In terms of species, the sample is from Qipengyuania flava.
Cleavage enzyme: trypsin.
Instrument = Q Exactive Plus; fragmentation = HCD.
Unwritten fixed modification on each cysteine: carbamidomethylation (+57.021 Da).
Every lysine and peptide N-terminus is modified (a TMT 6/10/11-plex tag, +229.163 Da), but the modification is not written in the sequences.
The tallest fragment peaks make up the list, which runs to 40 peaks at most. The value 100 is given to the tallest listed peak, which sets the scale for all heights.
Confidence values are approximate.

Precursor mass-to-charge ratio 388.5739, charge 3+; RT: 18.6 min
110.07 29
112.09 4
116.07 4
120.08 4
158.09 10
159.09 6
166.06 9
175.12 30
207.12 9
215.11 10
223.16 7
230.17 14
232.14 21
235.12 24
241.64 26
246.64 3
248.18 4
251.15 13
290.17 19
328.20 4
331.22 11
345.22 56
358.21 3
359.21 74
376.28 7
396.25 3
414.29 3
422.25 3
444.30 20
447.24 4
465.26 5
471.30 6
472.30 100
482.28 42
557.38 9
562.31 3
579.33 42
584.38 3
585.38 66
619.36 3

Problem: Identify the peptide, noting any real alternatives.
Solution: ELLPHLGR
ID confidence: very high

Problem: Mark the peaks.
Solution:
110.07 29 immonium H
112.09 4 immonium R-NH3
116.07 4 ?
120.08 4 ?
158.09 10 y1-NH3
159.09 6 ?
166.06 9 ?
175.12 30 y1
207.12 9 internal-PH-CO
215.11 10 y2-NH3
223.16 7 internal-HL-CO
230.17 14 whole tag
232.14 21 y2
235.12 24 internal-PH
241.64 26 y4(2+)
246.64 3 ?
248.18 4 ?
251.15 13 internal-HL
290.17 19 y5(2+)
328.20 4 y3-NH3
331.22 11 a1
345.22 56 y3
358.21 3 ?
359.21 74 b1
376.28 7 ?
396.25 3 ?
414.29 3 ?
422.25 3 ?
444.30 20 a2
447.24 4 ?
465.26 5 y4-NH3
471.30 6 ?
472.30 100 b2
482.28 42 y4
557.38 9 a3
562.31 3 y5-NH3
579.33 42 y5
584.38 3 ?
585.38 66 b3
619.36 3 ?

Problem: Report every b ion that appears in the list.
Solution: b1, b2 and b3.

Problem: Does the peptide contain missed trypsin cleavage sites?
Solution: None.